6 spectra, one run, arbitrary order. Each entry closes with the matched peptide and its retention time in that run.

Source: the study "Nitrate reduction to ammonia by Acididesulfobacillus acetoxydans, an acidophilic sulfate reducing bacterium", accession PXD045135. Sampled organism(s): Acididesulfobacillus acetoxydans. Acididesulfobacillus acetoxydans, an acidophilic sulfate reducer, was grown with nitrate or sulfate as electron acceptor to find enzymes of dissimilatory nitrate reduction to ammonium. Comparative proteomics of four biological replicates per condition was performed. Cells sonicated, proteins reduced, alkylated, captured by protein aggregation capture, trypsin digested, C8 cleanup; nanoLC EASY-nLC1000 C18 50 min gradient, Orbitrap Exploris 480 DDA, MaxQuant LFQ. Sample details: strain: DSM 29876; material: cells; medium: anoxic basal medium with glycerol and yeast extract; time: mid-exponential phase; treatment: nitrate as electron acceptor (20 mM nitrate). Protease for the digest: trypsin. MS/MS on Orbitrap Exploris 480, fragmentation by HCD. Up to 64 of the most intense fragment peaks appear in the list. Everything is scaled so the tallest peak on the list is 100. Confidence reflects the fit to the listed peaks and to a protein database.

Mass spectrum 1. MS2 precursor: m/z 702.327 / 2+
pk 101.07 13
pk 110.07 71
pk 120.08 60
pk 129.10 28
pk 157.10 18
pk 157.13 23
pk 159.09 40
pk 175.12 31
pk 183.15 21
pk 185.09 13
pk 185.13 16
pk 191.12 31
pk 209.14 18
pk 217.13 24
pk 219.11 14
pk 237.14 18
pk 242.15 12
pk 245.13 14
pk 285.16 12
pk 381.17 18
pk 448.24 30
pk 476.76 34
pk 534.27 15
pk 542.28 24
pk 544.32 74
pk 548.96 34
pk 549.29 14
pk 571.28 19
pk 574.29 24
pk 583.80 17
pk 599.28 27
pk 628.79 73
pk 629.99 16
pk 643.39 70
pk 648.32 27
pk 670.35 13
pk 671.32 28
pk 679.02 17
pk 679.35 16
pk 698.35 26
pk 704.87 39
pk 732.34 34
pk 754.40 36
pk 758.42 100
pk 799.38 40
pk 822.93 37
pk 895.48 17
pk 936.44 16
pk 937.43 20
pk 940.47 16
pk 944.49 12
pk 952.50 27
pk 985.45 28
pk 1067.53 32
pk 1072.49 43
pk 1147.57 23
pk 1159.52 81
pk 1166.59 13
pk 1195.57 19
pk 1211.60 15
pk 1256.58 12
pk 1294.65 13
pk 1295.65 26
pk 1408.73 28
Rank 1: FPSSWQEGFYR
Chance of being right: 0.99
Alternatives: nothing close
Annotation: 101.07: immonium Q, 120.08: immonium F, 159.09: immonium W, 175.12: y1, 217.13: a2, 245.13: b2, 542.28: y4, 628.79: y10^2+, 671.32: y5, 799.38: y6, 985.45: y7, 1072.49: y8, 1159.52: y9, 1256.58: y10
Looks chimeric with: AFGWHVIEVDGHDVGALQR [z=3] - 219.11: b2, 544.32: y5, 599.28: b5, 643.39: y6, 698.35: b6, 758.42: y7, 895.48: y8, 940.47: b8, 952.50: y9, 1067.53: y10, 1166.59: y11, 1408.73: y13
RT: 29.3 min

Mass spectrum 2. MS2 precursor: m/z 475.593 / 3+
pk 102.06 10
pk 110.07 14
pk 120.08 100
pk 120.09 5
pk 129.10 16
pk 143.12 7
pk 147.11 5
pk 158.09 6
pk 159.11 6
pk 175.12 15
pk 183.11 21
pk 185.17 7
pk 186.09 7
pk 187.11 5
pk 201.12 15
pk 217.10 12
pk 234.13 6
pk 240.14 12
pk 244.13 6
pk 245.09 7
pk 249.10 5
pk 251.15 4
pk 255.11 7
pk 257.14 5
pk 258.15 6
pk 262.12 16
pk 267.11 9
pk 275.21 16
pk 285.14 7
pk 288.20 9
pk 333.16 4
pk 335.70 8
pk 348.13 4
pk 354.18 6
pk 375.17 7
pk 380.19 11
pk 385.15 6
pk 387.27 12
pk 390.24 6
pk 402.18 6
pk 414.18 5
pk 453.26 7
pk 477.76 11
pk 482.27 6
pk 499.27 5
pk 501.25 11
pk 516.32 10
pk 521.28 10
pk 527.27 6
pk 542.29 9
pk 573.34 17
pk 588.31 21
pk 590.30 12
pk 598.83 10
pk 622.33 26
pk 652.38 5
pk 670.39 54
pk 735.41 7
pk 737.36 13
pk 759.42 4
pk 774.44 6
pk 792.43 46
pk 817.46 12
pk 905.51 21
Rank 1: EVLEHFPGEVLR
Chance of being right: 0.99
Alternatives: nothing close
Annotation: 102.06: a1, 110.07: immonium H, 120.08: immonium F, 158.09: y1-17, 175.12: y1, 201.12: a2, 249.10: internal EH-18, 257.14: internal HF-28, 267.11: internal EH, 285.14: internal HF, 288.20: y2, 335.70: y6^2+, 380.19: internal LEH, 387.27: y3, 414.18: internal EHF, 477.76: y8^2+, 516.32: y4, 527.27: internal LEHF, 542.29: y9^2+, 573.34: y5, 590.30: b5-18, 598.83: y10^2+, 652.38: y6-18, 670.39: y6, 817.46: y7
RT: 24.6 min

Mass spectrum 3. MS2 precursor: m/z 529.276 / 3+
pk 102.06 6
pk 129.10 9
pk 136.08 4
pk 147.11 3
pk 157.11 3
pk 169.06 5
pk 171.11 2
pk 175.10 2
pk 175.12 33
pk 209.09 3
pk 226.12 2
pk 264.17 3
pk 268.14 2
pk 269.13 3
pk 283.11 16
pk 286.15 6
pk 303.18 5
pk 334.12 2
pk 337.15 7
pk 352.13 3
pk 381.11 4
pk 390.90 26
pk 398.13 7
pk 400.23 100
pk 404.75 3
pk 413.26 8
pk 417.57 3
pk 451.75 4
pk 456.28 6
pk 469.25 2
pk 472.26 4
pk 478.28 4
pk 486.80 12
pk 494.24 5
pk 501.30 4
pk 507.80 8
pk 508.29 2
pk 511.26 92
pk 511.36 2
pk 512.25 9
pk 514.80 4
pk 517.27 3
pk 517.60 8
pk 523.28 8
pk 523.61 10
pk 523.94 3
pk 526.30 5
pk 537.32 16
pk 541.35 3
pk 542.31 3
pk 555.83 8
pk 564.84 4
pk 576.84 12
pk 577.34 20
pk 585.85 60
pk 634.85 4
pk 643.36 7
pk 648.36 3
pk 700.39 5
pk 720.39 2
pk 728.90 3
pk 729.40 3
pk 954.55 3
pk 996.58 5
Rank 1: EGNDPTFGARPLRR
Chance of being right: 0.90
Alternatives: nothing close
Annotation: 102.06: a1, 157.11: y1-18, 169.06: b2-18, 175.12: y1, 283.11: b3-18, 398.13: b4-18, 404.75: y7-17^2+, 413.26: y7^2+, 478.28: y8-17^2+, 486.80: y8^2+, 523.28: precursor-18^3+, 523.61: precursor-18^3+ 13C, 537.32: y9^2+, 576.84: y10-18^2+, 577.34: y10-17^2+, 585.85: y10^2+, 634.85: y11-17^2+, 700.39: y12^2+, 720.39: y13-17^2+, 728.90: y13^2+, 729.40: y13^2+ 13C
RT: 10.9 min

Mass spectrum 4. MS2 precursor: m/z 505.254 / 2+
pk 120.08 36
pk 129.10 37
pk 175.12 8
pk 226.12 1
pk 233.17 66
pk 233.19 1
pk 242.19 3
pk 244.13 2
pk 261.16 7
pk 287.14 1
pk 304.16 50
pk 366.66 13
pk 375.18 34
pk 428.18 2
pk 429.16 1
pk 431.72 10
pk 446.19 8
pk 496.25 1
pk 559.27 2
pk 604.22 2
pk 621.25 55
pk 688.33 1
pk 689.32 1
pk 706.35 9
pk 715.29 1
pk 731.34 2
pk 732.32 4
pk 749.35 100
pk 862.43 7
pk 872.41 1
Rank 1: FIKDSDER
Chance of being right: 0.99
Alternatives: nothing close
Annotation: 120.08: immonium F, 175.12: y1, 233.17: a2, 242.19: internal IK, 244.13: internal KD, 261.16: b2, 287.14: y2-17, 304.16: y2, 366.66: y6-17^2+, 375.18: y6^2+, 431.72: y7^2+, 446.19: internal KDSD, 496.25: precursor-18^2+, 604.22: y5-17, 621.25: y5, 688.33: b6-18, 706.35: b6, 731.34: y6-18, 732.32: y6-17, 749.35: y6, 862.43: y7
RT: 5.7 min

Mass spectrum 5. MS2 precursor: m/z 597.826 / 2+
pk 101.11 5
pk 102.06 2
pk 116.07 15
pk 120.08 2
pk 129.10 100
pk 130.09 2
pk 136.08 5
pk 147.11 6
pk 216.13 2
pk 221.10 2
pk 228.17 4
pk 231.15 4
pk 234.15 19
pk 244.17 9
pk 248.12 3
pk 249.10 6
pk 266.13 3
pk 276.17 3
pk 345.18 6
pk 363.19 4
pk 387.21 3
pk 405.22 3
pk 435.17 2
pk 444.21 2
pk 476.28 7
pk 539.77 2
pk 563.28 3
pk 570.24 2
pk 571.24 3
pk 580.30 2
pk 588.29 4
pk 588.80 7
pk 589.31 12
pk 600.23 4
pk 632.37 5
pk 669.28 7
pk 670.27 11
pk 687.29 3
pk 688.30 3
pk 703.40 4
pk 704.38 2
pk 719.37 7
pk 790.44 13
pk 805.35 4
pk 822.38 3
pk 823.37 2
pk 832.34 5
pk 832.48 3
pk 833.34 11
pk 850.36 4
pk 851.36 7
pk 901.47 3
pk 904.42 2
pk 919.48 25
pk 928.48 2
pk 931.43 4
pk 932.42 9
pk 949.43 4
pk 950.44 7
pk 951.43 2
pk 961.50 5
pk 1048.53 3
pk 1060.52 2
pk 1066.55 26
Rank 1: KFESAGVIESK
Chance of being right: 0.99
Alternatives: nothing close
Annotation: 101.11: a1, 102.06: immonium E, 120.08: immonium F, 129.10: y1-18, 130.09: y1-17, 147.11: y1, 216.13: y2-18, 234.15: y2, 276.17: b2, 345.18: y3-18, 363.19: y3, 387.21: b3-18, 405.22: b3, 476.28: y4, 563.28: b5, 589.31: precursor-17^2+, 632.37: y6, 703.40: y7, 719.37: b7, 790.44: y8, 901.47: y9-18, 919.48: y9, 961.50: b9, 1048.53: b10, 1066.55: y10
RT: 10.8 min

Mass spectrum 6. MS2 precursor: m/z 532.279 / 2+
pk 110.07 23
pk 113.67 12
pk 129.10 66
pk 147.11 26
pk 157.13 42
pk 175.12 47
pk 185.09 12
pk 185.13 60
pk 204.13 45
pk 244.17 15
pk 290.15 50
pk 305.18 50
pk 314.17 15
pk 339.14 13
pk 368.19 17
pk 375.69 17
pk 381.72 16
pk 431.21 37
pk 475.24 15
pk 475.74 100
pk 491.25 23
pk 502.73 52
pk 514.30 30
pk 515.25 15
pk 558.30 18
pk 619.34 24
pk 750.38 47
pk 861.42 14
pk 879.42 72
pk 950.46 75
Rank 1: IAEMKTGEGK
Chance of being right: 0.99
Alternatives: nothing close
Annotation: 129.10: y1-18, 147.11: y1, 157.13: a2, 185.13: b2, 204.13: y2, 314.17: b3, 375.69: y7^2+, 431.21: y8-18^2+, 475.74: y9^2+, 491.25: y5, 619.34: y6, 750.38: y7, 861.42: y8-18, 879.42: y8, 950.46: y9
RT: 5.7 min